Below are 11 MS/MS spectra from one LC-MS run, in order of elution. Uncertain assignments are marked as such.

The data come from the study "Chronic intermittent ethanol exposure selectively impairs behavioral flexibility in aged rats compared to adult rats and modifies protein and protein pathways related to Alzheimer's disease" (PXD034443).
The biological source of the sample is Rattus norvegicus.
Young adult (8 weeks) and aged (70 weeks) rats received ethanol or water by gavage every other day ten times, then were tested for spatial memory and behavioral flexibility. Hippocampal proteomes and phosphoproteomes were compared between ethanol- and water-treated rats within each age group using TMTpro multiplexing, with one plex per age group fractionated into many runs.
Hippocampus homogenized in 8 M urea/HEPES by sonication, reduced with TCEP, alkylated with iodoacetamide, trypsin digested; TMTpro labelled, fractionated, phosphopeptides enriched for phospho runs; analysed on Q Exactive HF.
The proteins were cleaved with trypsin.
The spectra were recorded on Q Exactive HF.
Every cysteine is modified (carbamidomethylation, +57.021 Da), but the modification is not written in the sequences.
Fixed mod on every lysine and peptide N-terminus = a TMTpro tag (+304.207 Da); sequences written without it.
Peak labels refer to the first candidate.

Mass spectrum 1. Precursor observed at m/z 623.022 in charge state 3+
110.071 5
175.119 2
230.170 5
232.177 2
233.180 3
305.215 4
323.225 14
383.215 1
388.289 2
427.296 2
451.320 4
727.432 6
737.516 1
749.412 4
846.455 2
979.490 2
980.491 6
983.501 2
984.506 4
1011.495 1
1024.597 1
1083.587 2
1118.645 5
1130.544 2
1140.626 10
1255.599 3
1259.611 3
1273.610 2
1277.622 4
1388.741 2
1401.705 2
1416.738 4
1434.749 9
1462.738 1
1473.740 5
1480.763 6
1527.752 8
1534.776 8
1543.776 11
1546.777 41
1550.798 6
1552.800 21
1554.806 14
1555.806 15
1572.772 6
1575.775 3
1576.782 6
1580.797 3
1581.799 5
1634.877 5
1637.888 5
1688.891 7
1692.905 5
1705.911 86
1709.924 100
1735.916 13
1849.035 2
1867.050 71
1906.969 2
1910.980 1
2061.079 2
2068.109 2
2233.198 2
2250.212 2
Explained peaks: no ion series assigned
Possible sequences: unidentified

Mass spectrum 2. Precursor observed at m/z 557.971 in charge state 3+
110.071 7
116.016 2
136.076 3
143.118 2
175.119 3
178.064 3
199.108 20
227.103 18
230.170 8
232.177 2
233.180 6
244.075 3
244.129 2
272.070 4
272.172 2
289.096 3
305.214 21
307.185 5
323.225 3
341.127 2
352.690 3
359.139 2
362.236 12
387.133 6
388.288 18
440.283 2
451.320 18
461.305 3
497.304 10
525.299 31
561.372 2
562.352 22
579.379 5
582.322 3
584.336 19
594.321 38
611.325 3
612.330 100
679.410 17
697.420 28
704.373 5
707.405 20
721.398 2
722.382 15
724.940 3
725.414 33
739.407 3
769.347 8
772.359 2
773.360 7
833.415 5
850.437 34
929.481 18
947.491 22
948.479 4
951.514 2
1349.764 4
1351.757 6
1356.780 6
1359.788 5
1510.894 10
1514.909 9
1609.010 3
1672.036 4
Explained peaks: no ion series assigned
Possible sequences: no confident match

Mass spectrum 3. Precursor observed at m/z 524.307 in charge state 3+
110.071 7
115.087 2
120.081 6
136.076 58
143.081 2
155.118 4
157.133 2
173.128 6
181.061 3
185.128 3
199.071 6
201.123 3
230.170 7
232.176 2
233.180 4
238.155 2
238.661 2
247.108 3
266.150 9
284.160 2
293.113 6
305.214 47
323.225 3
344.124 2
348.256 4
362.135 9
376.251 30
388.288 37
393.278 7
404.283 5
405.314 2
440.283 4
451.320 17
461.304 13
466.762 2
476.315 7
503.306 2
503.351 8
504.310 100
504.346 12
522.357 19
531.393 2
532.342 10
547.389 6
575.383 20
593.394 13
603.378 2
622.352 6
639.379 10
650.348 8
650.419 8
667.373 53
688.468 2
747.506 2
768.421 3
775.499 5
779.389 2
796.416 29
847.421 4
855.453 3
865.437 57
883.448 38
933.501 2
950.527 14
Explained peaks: no ion series assigned
Possible sequences: unassigned

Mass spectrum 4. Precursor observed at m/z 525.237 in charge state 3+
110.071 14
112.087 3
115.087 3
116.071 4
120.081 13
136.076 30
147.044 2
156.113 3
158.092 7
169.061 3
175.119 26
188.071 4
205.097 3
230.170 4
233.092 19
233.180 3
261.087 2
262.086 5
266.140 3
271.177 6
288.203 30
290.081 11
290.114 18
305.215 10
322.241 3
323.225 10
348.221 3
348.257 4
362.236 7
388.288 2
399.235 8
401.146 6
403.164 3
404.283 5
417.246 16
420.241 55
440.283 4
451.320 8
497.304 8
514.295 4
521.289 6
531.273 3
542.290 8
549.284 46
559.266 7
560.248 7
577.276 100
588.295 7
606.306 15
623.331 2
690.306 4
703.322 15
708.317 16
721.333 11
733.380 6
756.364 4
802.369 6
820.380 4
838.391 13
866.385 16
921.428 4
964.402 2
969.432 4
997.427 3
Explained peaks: 175.119 = y1; 288.203 = y2; 417.246 = y3; 577.276 = y4; 708.317 = y5; 420.241 = b1; 549.284 = b2; 606.306 = b3; 703.322 = b4; 866.385 = b5; 997.427 = b6; 158.092 = y1-NH3; 271.177 = y2-NH3; 399.235 = y3-H2O; 559.266 = y4-H2O; 560.248 = y4-NH3; 690.306 = y5-H2O; 531.273 = b2-H2O; 588.295 = b3-H2O; 521.289 = a2; 838.391 = a5; 969.432 = a6; 233.092 = internal D[Dehydrated]Y-CO; 261.087 = internal D[Dehydrated]Y; 262.086 = internal CE-CO; 290.081 = internal CE; 403.164 = internal CEL; 112.087 = imm. R-NH3; 136.076 = imm. Y; 305.215 = whole tag
Possible sequences: {"DEGD[Dehydrated]YMCELR": "75%", "DE[Dehydrated]GDYMCELR": "10%"}

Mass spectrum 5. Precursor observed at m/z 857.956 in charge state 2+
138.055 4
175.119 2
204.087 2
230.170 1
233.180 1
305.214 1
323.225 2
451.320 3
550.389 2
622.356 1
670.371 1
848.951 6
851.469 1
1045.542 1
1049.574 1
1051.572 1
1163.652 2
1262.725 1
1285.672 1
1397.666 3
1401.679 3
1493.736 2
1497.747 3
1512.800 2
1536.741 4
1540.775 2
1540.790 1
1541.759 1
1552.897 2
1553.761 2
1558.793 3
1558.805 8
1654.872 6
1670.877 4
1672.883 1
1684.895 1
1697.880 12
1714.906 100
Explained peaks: 175.119 = y1; 1045.542 = y9; 670.371 = b3; 1285.672 = b8; 1540.790 = b11; 1512.800 = a11; 848.951 = prec-H2O++; 1714.906 = prec; 305.214 = whole tag
Possible sequences: {"TIEYLQPNPASR and a sodium ion in place of a proton (+21.982 Da), position not fixed by the fragments": "40%"}

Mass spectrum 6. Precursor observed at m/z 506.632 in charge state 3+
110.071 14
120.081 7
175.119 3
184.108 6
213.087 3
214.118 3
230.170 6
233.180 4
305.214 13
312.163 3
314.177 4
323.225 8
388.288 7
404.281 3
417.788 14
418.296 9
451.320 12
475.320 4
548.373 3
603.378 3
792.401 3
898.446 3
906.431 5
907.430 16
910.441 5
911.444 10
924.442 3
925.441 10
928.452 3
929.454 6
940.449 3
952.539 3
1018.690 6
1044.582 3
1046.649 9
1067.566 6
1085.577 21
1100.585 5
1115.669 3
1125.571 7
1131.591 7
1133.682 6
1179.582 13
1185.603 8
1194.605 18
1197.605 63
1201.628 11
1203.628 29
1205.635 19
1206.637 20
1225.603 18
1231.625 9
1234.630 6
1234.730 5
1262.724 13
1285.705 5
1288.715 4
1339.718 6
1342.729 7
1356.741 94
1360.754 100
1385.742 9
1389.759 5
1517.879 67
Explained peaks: 451.320 = y1; 1100.585 = y7; 418.296 = b1; 475.320 = b2; 603.378 = b3; 952.539 = b6; 1067.566 = b7; 1517.879 = prec; 305.214 = whole tag
Possible sequences: {"LGQVVEDK plus a sodium ion in place of a proton (+21.982 Da), site not determined": "30%"}

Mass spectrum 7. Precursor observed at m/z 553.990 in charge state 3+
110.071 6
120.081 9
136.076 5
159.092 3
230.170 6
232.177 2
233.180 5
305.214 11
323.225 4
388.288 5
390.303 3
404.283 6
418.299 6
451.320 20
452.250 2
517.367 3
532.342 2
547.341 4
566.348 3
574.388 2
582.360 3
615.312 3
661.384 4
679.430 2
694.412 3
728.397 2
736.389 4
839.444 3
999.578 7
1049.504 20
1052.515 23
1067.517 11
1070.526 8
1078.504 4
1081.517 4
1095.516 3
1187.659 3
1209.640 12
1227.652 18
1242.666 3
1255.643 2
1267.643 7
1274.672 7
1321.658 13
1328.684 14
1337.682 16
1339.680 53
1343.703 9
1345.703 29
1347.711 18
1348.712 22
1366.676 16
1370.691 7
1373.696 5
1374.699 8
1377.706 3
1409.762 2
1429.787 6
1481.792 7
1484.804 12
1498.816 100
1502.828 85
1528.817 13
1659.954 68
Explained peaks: no ion series assigned
Possible sequences: unknown

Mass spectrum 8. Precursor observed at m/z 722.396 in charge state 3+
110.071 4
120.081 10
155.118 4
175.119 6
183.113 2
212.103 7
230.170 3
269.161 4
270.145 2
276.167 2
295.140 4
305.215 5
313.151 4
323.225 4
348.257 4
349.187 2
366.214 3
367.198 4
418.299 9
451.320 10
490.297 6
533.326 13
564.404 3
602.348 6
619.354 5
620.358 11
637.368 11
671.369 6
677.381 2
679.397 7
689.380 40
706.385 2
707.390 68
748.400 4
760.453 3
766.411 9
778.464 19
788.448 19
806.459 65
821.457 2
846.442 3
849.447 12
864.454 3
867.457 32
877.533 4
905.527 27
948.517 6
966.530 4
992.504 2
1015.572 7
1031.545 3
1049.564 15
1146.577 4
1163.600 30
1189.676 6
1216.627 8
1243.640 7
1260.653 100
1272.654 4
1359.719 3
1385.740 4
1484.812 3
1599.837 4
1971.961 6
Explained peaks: 175.119 = y1; 276.167 = y2; 490.297 = y4; 637.368 = y5; 766.411 = y6; 867.457 = y7; 966.530 = y8; 1049.564 = y9; 1163.600 = y10; 1260.653 = y11; 1359.719 = y12; 418.299 = b1; 533.326 = b2; 620.358 = b3; 707.390 = b4; 806.459 = b5; 905.527 = b6; 619.354 = y5-H2O; 748.400 = y6-H2O; 849.447 = y7-H2O; 948.517 = y8-H2O; 1031.545 = y9-H2O; 1146.577 = y10-NH3; 1243.640 = y11-NH3; 671.369 = y12-H2O++; 602.348 = b3-H2O; 689.380 = b4-H2O; 788.448 = b5-H2O; 679.397 = a4; 778.464 = a5; 877.533 = a6; 155.118 = internal T[Dehydrated]V-CO; 183.113 = internal T[Dehydrated]V; 212.103 = internal PN; 295.140 = internal PNT[Dehydrated]; 120.081 = imm. F; 305.215 = whole tag
Possible sequences: {"LDSSVVPNT[Dehydrated]VTEFTITR": "85%"}
PTMs: dehydration on T9 | Elemental formula: C90[13C]7H158N22[15N]2O31 | Calculated mass: 2164.1700 Da

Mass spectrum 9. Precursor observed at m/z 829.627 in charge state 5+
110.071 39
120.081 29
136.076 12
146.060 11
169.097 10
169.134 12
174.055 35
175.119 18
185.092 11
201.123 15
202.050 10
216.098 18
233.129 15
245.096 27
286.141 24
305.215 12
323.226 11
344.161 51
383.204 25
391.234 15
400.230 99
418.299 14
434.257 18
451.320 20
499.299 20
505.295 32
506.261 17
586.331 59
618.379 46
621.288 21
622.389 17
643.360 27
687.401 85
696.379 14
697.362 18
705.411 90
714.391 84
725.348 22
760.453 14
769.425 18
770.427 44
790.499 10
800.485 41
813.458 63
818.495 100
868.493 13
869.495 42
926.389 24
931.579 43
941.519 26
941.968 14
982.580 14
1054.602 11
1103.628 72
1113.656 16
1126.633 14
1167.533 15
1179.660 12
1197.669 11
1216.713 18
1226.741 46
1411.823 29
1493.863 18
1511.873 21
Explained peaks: 175.119 = y1; 400.230 = y4; 499.299 = y5; 586.331 = y6; 714.391 = y7; 813.458 = y8; 941.519 = y9; 1054.602 = y10; 941.968 = y17++; 434.257 = b1; 505.295 = b2; 618.379 = b3; 705.411 = b4; 818.495 = b5; 931.579 = b6; 1103.628 = b8; 1216.713 = b9; 383.204 = y4-NH3; 696.379 = y7-H2O; 697.362 = y7-NH3; 687.401 = b4-H2O; 800.485 = b5-H2O; 790.499 = a5; 169.097 = internal PA; 201.123 = internal LS; 216.098 = internal NT; 245.096 = internal PM[Oxidation]; 286.141 = internal IGD; 391.234 = internal PPPV; 506.261 = internal PPPVD; 621.288 = internal PPPVDD; 305.215 = whole tag
Possible sequences: {"EALSIIGDINTTTVSTPM[Oxidation]PPPVDDSW[Dioxidation]LQVQSVPAGR": "30%"}

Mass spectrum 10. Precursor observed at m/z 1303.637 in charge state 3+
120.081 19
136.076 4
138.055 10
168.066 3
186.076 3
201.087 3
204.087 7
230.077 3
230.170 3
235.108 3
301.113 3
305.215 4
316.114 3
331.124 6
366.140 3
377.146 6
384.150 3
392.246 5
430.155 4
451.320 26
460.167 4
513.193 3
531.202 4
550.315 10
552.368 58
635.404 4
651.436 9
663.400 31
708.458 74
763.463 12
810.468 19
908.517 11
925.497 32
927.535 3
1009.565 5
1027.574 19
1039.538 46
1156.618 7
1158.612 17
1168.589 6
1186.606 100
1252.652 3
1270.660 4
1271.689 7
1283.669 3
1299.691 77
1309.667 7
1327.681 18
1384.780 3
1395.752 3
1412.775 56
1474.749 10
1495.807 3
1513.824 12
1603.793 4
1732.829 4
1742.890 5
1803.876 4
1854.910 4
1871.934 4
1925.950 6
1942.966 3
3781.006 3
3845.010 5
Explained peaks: 451.320 = y1; 552.368 = y2; 651.436 = y3; 708.458 = y4; 1027.574 = y6; 1156.618 = y7; 1270.660 = y8; 1327.681 = y9; 1474.749 = y10; 1603.793 = y11; 1732.829 = y12; 1803.876 = y13; 392.246 = b1; 550.315 = b3; 663.400 = b4; 810.468 = b5; 925.497 = b6; 1039.538 = b7; 1186.606 = b8; 1299.691 = b9; 1412.775 = b10; 1513.824 = b11; 1742.890 = b13; 1871.934 = b14; 1942.966 = b15; 908.517 = y5-H2O; 1009.565 = y6-H2O; 1252.652 = y8-H2O; 1309.667 = y9-H2O; 1168.589 = b8-H2O; 1395.752 = b10-NH3; 1495.807 = b11-H2O; 1854.910 = b14-NH3; 1925.950 = b15-NH3; 635.404 = a4; 1158.612 = a8; 1271.689 = a9; 1384.780 = a10; 201.087 = internal EA; 230.077 = internal DN; 235.108 = internal AY; 301.113 = internal GNE; 316.114 = internal DEA; 331.124 = internal TND; 377.146 = internal FDN; 430.155 = internal NDEA; 460.167 = internal TNDE; 120.081 = imm. F; 136.076 = imm. Y; 305.215 = whole tag
Possible sequences: {"SGTIFDNFLITNDEAYAEEFGNETW[Dioxidation]GVTK": "90%"}
PTMs: dioxidation on W25 | Elemental formula: C163[13C]14H260N36[15N]4O59 | Calculated mass: 3907.8925 Da

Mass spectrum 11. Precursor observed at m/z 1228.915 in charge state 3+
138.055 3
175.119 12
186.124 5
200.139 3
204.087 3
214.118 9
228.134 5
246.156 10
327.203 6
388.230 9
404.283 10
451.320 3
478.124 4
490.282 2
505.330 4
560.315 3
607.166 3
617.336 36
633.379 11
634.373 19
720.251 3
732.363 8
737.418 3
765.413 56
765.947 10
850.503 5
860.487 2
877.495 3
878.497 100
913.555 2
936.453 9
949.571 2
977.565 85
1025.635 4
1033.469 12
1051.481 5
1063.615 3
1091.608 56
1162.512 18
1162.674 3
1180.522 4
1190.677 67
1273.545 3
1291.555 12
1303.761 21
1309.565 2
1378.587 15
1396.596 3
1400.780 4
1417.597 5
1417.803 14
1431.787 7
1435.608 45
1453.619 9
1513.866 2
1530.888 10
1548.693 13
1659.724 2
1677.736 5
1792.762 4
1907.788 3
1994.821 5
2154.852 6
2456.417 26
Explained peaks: no ion series assigned
Possible sequences: unassigned